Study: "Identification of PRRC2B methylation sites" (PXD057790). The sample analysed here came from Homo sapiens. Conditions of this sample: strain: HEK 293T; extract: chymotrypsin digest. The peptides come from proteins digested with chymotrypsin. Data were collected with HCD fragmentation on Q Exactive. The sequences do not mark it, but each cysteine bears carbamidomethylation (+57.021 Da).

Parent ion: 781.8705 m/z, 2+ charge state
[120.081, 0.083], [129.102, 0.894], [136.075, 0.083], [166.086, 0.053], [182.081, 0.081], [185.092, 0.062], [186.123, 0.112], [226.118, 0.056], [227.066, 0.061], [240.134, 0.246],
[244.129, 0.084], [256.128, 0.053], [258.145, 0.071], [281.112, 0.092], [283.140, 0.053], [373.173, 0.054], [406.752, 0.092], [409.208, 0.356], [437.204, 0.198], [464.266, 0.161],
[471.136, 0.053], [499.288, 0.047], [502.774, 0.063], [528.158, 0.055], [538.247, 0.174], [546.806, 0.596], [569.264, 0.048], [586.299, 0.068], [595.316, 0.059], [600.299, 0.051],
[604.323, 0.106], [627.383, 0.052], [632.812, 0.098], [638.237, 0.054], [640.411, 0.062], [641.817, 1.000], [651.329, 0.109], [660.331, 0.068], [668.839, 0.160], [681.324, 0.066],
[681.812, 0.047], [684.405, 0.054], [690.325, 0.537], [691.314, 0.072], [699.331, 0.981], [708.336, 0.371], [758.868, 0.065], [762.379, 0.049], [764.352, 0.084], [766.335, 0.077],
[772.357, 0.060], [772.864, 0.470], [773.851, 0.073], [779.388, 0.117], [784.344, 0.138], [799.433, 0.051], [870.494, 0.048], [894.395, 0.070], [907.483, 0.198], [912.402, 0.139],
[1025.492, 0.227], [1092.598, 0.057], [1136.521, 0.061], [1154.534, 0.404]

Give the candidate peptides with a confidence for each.
(-17.03)-QDEDGKKQLEKDF [near certain]

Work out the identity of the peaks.
ion	m/z
y(1)+	166.086
y(2)+	281.112
y(3)+	409.208
y(4)+	538.247
y(5)+	651.329
y(6)+	779.388
y(7)+	907.483
y(9)+	1092.598
y(9)++	546.806
y(10)++	604.323
y(11)++	668.839
b(2)+	227.066
b(4)+	471.136
b(5)+	528.158
b(7)+	784.344
b(8)+	912.402
b(9)+	1025.492
b(10)+	1154.534
b(11)++	641.817
b(12)++	699.331
y(6)-NH3+	762.379
y(10)-H2O++	595.316
y(11)-NH3++	660.331
b(6)-H2O+	638.237
b(7)-H2O+	766.335
b(8)-H2O+	894.395
b(10)-H2O+	1136.521
b(10)-NH3++	569.264
b(11)-H2O++	632.812
b(12)-H2O++	690.325
precursor-H2O++	772.864
internal-GK	186.123
internal-EK-H2O	240.134
internal-KD	244.129
internal-EK	258.145
internal-EKD	373.173
internal-KQLE	499.288
immonium F	120.081

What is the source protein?
Large ribosomal subunit protein uL3 (RPL3, P39023), residues 138 to 150.